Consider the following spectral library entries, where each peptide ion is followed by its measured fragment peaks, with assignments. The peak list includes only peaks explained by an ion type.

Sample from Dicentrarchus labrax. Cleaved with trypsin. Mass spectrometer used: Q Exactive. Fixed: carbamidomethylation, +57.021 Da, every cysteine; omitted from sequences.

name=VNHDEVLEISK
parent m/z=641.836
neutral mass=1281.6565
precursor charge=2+
        mz        int        ion
================================
   101.108         79 immonium K
   102.055        279 immonium E
   110.072        739 immonium H
   129.102        724    y1-H2O+
   130.086        300    y1-NH3+
   147.113        708        y1+
   197.092         62    b2-NH3+
   216.134        215    y2-H2O+
   234.145        999        y2+
   243.134        118    int. LE
   253.093        171    int. HD
   333.167        160    b3-H2O+
   334.150         91    b3-NH3+
   344.145        107   int. DEV
   347.229        377        y3+
   351.177        225        b3+
   382.136         62   int. HDE
   466.206        126        b4+
   476.270        121        y4+
   481.205        125  int. HDEV
   526.275         62   y9-H2O++
   535.279        405       y9++
   578.219        107    b5-NH3+
   583.786         61  y10-NH3++
   584.289         62 y10-NH3++ 13C
   589.356        185        y5+
   592.300        180      y10++
   595.247        160        b5+
   633.320        126 precursor-NH3++
   633.824        187 precursor-NH3++ 13C
   677.289        102    b6-NH3+
   694.315        263        b6+
   807.395        109        b7+
   817.465        138        y7+
   932.491        380        y8+
   936.442        258        b8+
Match probability: 99%